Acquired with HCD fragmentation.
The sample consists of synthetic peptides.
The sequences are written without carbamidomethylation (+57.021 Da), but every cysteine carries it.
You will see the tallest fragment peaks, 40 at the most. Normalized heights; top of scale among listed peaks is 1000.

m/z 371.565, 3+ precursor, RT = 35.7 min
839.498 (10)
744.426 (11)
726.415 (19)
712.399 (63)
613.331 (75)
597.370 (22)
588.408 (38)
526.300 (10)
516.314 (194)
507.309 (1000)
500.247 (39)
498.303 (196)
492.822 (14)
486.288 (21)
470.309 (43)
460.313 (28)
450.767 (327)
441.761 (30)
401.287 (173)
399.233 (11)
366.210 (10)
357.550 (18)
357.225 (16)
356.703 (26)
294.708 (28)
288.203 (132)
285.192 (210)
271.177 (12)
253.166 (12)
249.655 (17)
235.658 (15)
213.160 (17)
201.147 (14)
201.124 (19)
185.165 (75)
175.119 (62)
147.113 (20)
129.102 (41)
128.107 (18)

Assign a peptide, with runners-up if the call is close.
VLREVDLLR [99%]

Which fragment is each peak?
175.119 [y_1], 185.165 [a_2], 201.147 [y_3++], 213.160 [b_2], 249.655 [b_4++], 271.177 [y_2-NH3], 288.203 [y_2], 356.703 [b_6++], 399.233 [int LRE], 401.287 [y_3], 441.761 [y_7-H2O++], 450.767 [y_7++], 470.309 [a_4], 498.303 [b_4], 500.247 [int REVD], 507.309 [y_8++], 516.314 [y_4], 597.370 [b_5], 712.399 [b_6], 726.415 [y_6-H2O], 744.426 [y_6]

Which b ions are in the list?
b2, b4, b5 and b6.

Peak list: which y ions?
y1, y2, y3, y4, y6, y7 and y8.

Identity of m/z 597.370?
m/z 597.370 is b_5: the first 5 residues (VLREV), charge 1+.

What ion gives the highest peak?
m/z 507.309 is labelled y_8++, which refers to the last 8 residues (LREVDLLR), charge 2+.